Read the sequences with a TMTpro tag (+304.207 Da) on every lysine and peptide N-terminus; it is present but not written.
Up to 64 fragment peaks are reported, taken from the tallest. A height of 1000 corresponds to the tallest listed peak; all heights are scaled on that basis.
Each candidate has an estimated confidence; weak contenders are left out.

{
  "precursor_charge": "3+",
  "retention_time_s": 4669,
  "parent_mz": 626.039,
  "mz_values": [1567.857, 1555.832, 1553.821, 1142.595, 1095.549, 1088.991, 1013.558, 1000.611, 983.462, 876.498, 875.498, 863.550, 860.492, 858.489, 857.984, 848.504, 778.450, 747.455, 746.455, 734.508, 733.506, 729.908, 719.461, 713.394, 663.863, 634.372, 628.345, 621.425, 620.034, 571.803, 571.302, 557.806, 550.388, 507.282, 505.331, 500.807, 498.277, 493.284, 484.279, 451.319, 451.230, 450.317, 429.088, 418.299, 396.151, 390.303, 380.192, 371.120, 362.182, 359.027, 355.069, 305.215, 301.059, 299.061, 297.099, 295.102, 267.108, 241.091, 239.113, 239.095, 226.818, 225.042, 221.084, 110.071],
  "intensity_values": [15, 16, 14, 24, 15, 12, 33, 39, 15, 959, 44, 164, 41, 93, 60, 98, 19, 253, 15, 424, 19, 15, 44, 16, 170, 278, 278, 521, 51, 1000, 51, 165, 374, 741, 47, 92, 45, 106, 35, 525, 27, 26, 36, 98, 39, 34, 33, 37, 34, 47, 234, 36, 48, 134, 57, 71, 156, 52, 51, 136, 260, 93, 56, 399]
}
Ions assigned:
y1	451.32
y2	550.39
y3	621.43
y4	734.51
y5	863.55
y6	1000.61
y6++	500.81
y10++	729.91
b1	418.30
b2	505.33
b3	634.37
b4	747.46
b5	876.50
b6	1013.56
b6++	507.28
b7	1142.60
b7++	571.80
b8++	628.35
b9++	663.86
b10++	713.39
b5-H2O	858.49
b6-H2O++	498.28
a1	390.30
a4	719.46
a5	848.50
precursor-H2O+++	620.03
internal EH-CO	239.11
internal EH	267.11
internal LEH-H2O	362.18
internal LEH	380.19
internal EHE	396.15
internal HELA	451.23
immonium H	110.07
whole tag	305.22
Candidates:
* ISELEHELAVK, confident
Intensity explained: 79% | Order not shown by the fragments: none

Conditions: The biological material was derived from Bdellovibrio bacteriovorus HD100. Experimental condition: strain: HD100 and K-12 MG1655; material: cell pellet; genotype: wild type; medium: Ca/HEPES buffer. The proteins had been digested by trypsin. MS used: Orbitrap Fusion Lumos.